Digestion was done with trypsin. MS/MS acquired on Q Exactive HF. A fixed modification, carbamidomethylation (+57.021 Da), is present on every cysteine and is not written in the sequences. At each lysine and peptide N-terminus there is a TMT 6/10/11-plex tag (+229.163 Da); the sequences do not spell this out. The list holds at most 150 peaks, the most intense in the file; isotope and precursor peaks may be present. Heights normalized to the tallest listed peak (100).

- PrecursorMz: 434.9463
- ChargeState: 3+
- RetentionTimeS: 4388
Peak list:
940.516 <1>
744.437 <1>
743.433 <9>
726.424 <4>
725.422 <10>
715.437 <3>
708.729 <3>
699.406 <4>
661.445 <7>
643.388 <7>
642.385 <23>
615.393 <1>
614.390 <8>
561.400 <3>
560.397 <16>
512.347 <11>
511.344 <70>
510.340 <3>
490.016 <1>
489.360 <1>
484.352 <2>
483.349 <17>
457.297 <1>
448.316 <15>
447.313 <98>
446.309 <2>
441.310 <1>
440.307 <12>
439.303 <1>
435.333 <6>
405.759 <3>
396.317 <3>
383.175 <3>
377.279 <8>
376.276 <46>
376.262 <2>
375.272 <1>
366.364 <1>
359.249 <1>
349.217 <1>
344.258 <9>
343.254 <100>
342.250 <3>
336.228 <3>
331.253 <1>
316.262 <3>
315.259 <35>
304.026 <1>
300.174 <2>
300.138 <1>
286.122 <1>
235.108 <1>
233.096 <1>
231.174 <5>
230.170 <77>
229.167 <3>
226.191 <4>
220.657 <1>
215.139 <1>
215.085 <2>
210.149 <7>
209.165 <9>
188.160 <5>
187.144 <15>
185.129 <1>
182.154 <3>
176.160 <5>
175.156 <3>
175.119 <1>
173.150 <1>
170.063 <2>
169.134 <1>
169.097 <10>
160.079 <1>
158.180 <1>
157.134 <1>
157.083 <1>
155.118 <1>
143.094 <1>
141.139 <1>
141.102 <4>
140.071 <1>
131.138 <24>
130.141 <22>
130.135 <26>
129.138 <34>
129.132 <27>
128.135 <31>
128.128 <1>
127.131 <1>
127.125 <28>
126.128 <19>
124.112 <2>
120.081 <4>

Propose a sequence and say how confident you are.
IPAMTIAK
Conf.: confident, 99%

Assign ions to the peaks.
126.13: reporter | 127.13: reporter | 127.13: reporter | 128.13: reporter | 128.14: reporter | 129.13: reporter | 129.14: reporter | 130.14: reporter | 130.14: reporter | 131.14: reporter | 141.10: int PA-CO | 157.13: int IA-CO | 169.10: int PA | 185.13: int IA | 187.14: int TI-CO | 215.09: int MT-H2O | 215.14: int TI | 230.17: intact tag | 231.17: intact tag 13C | 233.10: int MT | 300.14: int PAM | 315.26: a1 | 316.26: a1 13C | 343.25: b1 | 344.26: b1 13C | 359.25: y1-NH3 | 376.28: y1 | 377.28: y1 13C | 440.31: b2 | 441.31: b2 13C | 447.31: y2 | 448.32: y2 13C | 483.35: a3 | 484.35: a3 13C | 511.34: b3 | 512.35: b3 13C | 560.40: y3 | 561.40: y3 13C | 614.39: a4 | 615.39: a4 13C | 642.39: b4 | 643.39: b4 13C | 661.45: y4 | 715.44: a5 | 725.42: b5-H2O | 726.42: b5-H2O 13C | 743.43: b5 | 744.44: b5 13C

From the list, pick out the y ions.
y1, y2, y3 and y4.